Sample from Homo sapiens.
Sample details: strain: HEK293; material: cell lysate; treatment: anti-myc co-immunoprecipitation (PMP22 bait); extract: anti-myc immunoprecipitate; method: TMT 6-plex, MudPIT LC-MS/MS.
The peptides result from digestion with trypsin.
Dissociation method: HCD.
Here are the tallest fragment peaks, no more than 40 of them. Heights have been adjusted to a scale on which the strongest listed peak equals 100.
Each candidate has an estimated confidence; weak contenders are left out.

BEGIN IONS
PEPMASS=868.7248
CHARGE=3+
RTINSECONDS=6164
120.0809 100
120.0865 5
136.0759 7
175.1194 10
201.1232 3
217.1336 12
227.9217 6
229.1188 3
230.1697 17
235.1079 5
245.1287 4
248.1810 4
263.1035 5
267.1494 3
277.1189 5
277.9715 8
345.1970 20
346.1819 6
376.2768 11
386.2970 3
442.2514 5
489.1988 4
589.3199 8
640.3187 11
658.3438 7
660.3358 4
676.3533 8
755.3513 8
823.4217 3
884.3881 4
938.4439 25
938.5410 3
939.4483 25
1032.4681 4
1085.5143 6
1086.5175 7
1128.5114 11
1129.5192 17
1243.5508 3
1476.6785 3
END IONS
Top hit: [TMT6plex]-DPFSFDFFEDPFEDFFGNR - 99%
Formula: C122[13C]4H159N24[15N]O36 | Bonds covered: 14 of 18 | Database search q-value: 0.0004 | Protein match: DnaJ homolog subfamily B member 6 (DNAJB6, O75190) | Position in protein: 108-126 | Organism: Homo sapiens | Observed mass: 2603.153 Da | Order not fixed by the main ion series: F8-E9, P11-F12, G17-N18
Peak identities: 120.0809 (F immonium), 938.4439 (b6), 939.4483 (b6 13C), 345.1970 (b1), 230.1697 (whole tag), 217.1336 (int. PF-CO), 1128.5114 (y9), 640.3187 (y5), 175.1194 (y1), 589.3199 (b3), 676.3533 (b4), 755.3513 (y6), 658.3438 (b4-H2O), 1086.5175 (b7 13C), 1085.5143 (b7), 346.1819 (y3), 235.1079 (int. FS), 263.1035 (int. FD), 442.2514 (b2), 277.1189 (int. FE), 489.1988 (int. FEDP), 245.1287 (int. PF), 884.3881 (y7), 823.4217 (b5), 1476.6785 (b10), 1243.5508 (y10)